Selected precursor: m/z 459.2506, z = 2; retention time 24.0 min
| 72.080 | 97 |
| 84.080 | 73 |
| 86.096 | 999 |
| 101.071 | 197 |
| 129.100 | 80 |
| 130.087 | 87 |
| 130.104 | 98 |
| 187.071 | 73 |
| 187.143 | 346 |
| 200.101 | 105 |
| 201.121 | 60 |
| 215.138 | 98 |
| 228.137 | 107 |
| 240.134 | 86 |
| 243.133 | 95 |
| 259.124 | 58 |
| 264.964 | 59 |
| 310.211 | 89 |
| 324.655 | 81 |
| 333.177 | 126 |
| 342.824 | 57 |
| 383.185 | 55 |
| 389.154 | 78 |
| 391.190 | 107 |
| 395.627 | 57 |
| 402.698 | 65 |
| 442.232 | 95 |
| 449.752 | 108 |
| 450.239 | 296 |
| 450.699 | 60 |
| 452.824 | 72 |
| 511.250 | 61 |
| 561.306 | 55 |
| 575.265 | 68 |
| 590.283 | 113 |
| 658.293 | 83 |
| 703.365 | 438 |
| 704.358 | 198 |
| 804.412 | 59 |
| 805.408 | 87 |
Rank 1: LTLEQGEK, secure, 98%
Chemical formula: C39H68N10O15
Error: +0.1 ppm
Cleavages seen: 4 of 7
Precursor neutral mass: 916.487 Da
Order not shown by the fragments: E4-Q5, G6-K8
Fragment ions:
| 72.080 | 97 | = n/a
| 84.080 | 73 | = imm(K-NH3)
| 86.096 | 999 | = imm(L/I)
| 101.071 | 197 | = imm(Q)
| 129.100 | 80 | = n/a
| 130.087 | 87 | = y1-NH3
| 130.104 | 98 | = n/a
| 187.071 | 73 | = int GE
| 187.143 | 346 | = a2
| 200.101 | 105 | = n/a
| 201.121 | 60 | = n/a
| 215.138 | 98 | = b2
| 228.137 | 107 | = n/a
| 240.134 | 86 | = n/a
| 243.133 | 95 | = int LE
| 259.124 | 58 | = n/a
| 264.964 | 59 | = n/a
| 310.211 | 89 | = b3-H2O
| 324.655 | 81 | = n/a
| 333.177 | 126 | = y3
| 342.824 | 57 | = n/a
| 383.185 | 55 | = n/a
| 389.154 | 78 | = n/a
| 391.190 | 107 | = n/a
| 395.627 | 57 | = n/a
| 402.698 | 65 | = n/a
| 442.232 | 95 | = n/a
| 449.752 | 108 | = n/a
| 450.239 | 296 | = n/a
| 450.699 | 60 | = n/a
| 452.824 | 72 | = n/a
| 511.250 | 61 | = n/a
| 561.306 | 55 | = n/a
| 575.265 | 68 | = n/a
| 590.283 | 113 | = y5
| 658.293 | 83 | = n/a
| 703.365 | 438 | = y6
| 704.358 | 198 | = n/a
| 804.412 | 59 | = y7
| 805.408 | 87 | = n/a

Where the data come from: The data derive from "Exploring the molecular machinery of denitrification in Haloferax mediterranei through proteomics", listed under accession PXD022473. The sample was obtained from Haloferax mediterranei ATCC 33500. Experimental condition: strain: R-4 (ATCC 33500); material: membrane fraction (detergent micelles); genotype: wild type; treatment: anaerobic with 50 mM nitrate (denitrifying); time: 6 days anaerobic incubation; medium: 20% salt water with 0.5% yeast extract; extract: Triton X-100 solubilised membrane proteins; method: reversed-phase peptide LC, positive ESI QTOF, Auto MS/MS. Digestion: trypsin. The peptide ions were fragmented by CID.